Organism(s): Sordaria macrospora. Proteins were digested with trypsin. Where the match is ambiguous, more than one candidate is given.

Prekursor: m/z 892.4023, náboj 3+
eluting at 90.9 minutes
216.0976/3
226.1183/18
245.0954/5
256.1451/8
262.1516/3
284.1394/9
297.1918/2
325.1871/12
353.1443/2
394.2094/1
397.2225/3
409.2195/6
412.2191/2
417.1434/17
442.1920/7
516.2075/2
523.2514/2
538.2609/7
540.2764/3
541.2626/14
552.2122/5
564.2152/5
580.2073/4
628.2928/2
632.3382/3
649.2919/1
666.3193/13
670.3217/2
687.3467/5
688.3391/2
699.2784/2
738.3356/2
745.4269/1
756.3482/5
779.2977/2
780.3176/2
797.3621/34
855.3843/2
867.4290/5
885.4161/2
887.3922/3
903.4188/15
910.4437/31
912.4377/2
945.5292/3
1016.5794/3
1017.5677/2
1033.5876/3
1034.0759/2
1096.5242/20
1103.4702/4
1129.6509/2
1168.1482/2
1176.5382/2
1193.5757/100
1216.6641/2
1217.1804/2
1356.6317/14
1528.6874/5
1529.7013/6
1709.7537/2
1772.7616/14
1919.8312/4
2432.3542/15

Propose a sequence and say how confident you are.
1) TDPQVSQFPM(ox)GDYPWLMQEFSR, probability 0.99

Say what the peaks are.
216.10 -> internal SQ, 226.12 -> internal PQ, 245.10 -> internal PM(ox), 256.15 -> internal PW-CO, 262.15 -> y2, 284.14 -> internal PW, 325.19 -> internal PQV, 397.22 -> internal PWL, 409.22 -> y3, 412.22 -> internal PQVS, 417.14 -> internal PM(ox)GD, 442.19 -> b4, 523.25 -> b5-H2O, 538.26 -> y4, 540.28 -> internal PQVSQ, 541.26 -> b5, 580.21 -> internal PM(ox)GDY, 628.29 -> b6, 649.29 -> y5-NH3, 666.32 -> y5, 687.35 -> internal PQVSQF, 738.34 -> b7-H2O, 756.35 -> b7, 797.36 -> y6, 885.42 -> b8-H2O, 903.42 -> b8, 910.44 -> y7, 1096.52 -> y8, 1176.54 -> y9-NH3, 1193.58 -> y9, 1356.63 -> y10, 1528.69 -> y12, 1529.70 -> y12 isotope, 1772.76 -> y14, 1919.83 -> y15

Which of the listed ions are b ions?
b4, b5, b6, b7 and b8.

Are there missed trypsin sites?
Zero.

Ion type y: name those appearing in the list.
y2, y3, y4, y5, y6, y7, y8, y9, y10, y12, y14 and y15.

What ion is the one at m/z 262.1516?
The ion y2 accounts for m/z 262.1516: the last 2 residues (SR), charge 1+.